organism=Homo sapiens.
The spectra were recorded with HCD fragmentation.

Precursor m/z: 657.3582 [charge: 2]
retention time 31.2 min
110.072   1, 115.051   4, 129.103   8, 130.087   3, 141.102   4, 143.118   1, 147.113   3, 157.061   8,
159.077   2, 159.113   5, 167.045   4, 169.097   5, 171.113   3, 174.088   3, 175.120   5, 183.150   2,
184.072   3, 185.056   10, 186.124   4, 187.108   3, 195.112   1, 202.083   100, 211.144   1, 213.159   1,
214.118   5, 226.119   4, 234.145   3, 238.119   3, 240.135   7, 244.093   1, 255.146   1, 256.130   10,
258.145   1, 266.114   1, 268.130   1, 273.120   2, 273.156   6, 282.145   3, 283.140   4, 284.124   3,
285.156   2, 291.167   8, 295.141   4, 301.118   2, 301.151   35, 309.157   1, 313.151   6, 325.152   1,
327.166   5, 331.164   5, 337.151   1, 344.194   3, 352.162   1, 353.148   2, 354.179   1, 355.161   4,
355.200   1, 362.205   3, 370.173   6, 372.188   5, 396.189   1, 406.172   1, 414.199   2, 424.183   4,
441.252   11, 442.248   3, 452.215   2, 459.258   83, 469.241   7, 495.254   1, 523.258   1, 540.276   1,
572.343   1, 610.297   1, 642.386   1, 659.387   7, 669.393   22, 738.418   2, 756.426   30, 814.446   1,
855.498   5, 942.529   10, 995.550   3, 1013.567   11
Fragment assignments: [(147.113, "y1"), (234.145, "y2"), (291.167, "y3"), (362.205, "y4"), (459.258, "y5"), (572.343, "y6"), (669.393, "y7"), (756.426, "y8"), (855.498, "y9"), (942.529, "y10"), (1013.567, "y11"), (202.083, "b2"), (301.151, "b3"), (372.188, "b4"), (129.103, "y1-H2O"), (130.087, "y1-NH3"), (344.194, "y4-H2O"), (738.418, "y8-H2O"), (995.550, "y11-H2O"), (184.072, "b2-H2O"), (185.056, "b2-NH3"), (283.140, "b3-H2O"), (284.124, "b3-NH3"), (354.179, "b4-H2O"), (355.161, "b4-NH3"), (540.276, "b6-H2O"), (174.088, "a2"), (273.156, "a3"), (141.102, "internal PA-CO"), (143.118, "internal VA-CO"), (159.077, "internal AS"), (159.113, "internal SV-CO"), (169.097, "internal PA"), (171.113, "internal VA"), (183.150, "internal PI-CO"), (186.124, "internal NV-CO"), (187.108, "internal SV"), (211.144, "internal PI"), (214.118, "internal NV"), (226.119, "internal PAG"), (240.135, "internal VAS-H2O"), (258.145, "internal VAS"), (285.156, "internal NVA"), (313.151, "internal PAGS")]
Ranking:
1. SNVASVSPIPAGSK, near certain
Theoretical neutral mass: 1312.6987 Da | Explained intensity: 78% | Taxon: Homo sapiens | Measured neutral mass: 1312.702 Da | Order not shown by the fragments: S1-N2